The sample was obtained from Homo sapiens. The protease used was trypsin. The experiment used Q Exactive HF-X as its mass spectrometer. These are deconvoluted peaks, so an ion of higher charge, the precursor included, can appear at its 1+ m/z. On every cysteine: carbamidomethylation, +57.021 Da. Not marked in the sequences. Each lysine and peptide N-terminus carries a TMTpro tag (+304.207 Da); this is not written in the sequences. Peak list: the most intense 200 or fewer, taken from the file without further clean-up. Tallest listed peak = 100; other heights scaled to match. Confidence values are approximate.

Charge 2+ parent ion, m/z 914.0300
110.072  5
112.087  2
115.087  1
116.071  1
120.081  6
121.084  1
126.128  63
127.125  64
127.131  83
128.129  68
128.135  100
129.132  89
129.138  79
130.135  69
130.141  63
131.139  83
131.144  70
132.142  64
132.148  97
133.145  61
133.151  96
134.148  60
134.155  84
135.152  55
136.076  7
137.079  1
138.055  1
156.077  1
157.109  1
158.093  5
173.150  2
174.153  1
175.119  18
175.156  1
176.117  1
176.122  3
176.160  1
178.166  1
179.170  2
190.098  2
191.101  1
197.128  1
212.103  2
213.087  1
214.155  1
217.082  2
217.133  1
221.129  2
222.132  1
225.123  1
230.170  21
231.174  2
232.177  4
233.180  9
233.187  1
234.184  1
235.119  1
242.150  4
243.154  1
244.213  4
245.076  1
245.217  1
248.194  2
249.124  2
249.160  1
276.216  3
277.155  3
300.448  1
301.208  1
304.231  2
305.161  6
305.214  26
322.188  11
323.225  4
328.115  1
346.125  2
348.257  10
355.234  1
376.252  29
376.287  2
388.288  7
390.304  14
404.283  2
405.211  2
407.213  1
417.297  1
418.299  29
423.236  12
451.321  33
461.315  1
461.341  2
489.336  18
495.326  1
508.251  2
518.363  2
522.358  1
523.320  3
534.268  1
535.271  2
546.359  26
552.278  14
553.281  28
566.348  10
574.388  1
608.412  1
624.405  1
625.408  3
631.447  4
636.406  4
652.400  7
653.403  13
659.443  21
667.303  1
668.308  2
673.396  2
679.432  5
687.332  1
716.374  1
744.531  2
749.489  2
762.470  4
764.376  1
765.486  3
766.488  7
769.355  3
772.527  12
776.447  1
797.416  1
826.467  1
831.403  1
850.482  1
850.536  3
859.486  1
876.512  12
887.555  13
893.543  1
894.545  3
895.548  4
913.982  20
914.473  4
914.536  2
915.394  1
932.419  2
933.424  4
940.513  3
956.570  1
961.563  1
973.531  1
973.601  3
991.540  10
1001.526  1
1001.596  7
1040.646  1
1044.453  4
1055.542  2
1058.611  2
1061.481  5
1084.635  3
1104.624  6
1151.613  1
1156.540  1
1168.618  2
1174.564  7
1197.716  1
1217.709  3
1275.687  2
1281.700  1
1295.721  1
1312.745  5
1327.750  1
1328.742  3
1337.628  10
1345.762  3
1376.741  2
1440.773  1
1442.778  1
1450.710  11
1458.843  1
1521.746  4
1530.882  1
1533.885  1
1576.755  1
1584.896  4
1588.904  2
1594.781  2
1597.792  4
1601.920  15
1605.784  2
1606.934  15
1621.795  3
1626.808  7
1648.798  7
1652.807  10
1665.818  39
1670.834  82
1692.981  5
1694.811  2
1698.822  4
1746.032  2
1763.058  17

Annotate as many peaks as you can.
451.321 [y1] | 566.348 [y2] | 679.432 [y3] | 826.467 [y4] | 940.513 [y5] | 1055.542 [y6] | 1168.618 [y7] | 1281.700 [y8] | 418.299 [b1] | 546.359 [b2] | 659.443 [b3] | 772.527 [b4] | 887.555 [b5] | 1001.596 [b6] | 1376.741 [b9] | 762.470 [y4-CH4SO] | 876.512 [y5-CH4SO] | 991.540 [y6-CH4SO] | 1104.624 [y7-CH4SO] | 1217.709 [y8-CH4SO] | 1345.762 [y9-CH4SO] | 1084.635 [b7-CH4SO] | 1197.716 [b8-CH4SO] | 1312.745 [b9-CH4SO] | 390.304 [a1] | 518.363 [a2] | 631.447 [a3] | 744.531 [a4] | 973.601 [a6] | 355.234 [int(QLI)] | 305.214 [intact tag] | 126.128 [tag reporter] | 127.125 [tag reporter] | 127.131 [tag reporter] | 128.129 [tag reporter] | 128.135 [tag reporter] | 129.132 [tag reporter] | 129.138 [tag reporter] | 130.135 [tag reporter] | 130.141 [tag reporter] | 131.139 [tag reporter] | 131.144 [tag reporter] | 132.142 [tag reporter] | 132.148 [tag reporter] | 133.145 [tag reporter] | 133.151 [tag reporter] | 134.148 [tag reporter] | 134.155 [tag reporter] | 135.152 [tag reporter]

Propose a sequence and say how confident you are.
IQLIN(deam)NM(ox)LDK
Certainty: very high, 99%

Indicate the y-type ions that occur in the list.
y1, y2, y3, y4, y5, y6, y7 and y8.

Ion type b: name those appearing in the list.
b1, b2, b3, b4, b5, b6 and b9.